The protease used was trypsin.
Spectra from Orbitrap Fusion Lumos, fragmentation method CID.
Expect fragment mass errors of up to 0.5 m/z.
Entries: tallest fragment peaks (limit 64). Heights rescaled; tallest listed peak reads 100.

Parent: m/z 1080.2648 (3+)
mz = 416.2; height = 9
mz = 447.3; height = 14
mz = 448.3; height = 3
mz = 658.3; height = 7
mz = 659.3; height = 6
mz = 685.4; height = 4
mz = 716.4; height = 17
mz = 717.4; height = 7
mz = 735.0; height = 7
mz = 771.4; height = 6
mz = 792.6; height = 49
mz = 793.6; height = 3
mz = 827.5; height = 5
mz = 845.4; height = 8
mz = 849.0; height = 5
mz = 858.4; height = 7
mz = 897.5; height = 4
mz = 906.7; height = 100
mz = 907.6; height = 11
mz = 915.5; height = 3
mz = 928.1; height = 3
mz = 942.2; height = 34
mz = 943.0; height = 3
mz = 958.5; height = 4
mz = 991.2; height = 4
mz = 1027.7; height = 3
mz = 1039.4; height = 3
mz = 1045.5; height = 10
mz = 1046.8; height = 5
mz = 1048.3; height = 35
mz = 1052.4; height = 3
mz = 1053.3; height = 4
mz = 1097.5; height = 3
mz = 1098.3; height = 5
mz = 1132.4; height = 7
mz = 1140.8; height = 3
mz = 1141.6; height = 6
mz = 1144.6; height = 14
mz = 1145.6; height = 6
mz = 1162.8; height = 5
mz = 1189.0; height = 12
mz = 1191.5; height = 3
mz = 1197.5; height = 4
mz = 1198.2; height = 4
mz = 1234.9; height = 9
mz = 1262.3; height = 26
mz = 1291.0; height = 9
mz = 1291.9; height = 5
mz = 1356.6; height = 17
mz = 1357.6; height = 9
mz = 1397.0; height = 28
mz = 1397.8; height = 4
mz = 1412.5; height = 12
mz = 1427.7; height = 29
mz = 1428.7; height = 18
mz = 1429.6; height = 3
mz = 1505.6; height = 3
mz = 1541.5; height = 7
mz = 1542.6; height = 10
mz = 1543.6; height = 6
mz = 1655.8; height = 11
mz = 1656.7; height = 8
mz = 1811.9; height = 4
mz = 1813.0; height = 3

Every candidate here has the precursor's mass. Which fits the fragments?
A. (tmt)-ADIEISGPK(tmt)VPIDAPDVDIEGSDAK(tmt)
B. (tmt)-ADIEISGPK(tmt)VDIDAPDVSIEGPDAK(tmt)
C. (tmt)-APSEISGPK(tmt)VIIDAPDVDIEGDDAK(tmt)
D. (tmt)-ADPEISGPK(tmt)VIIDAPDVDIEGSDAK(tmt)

(tmt)-ADIEISGPK(tmt)VDIDAPDVSIEGPDAK(tmt) (B). Series b and y, matched ions: 17 for A, 34 for B, 5 for C and 8 for D.

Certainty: secure
Assignments:
416.2: b2
447.3: y2
448.3: y2 M+1
658.3: b4
685.4: b9²⁺
716.4: y5
717.4: y5 M+1
735.0: b10²⁺
771.4: b5
792.6: b11²⁺
827.5: y6-H2O
845.4: y6
849.0: b12²⁺
858.4: b6
906.7: b13²⁺
915.5: b7
942.2: b14²⁺
958.5: y7
1045.5: y8
1048.3: b16²⁺
1097.5: b17²⁺
1144.6: y9
1145.6: y9 M+1
1162.8: y18²⁺
1189.0: b19-H2O²⁺ or b19-NH3²⁺
1234.9: y20²⁺
1262.3: b20²⁺
1291.0: b21²⁺ or y21²⁺
1356.6: y11
1357.6: y11 M+1
1397.0: b23²⁺
1412.5: y23²⁺
1427.7: y12
1428.7: y12 M+1
1655.8: y14
1656.7: y14 M+1
1811.9: b13
1813.0: b13 M+1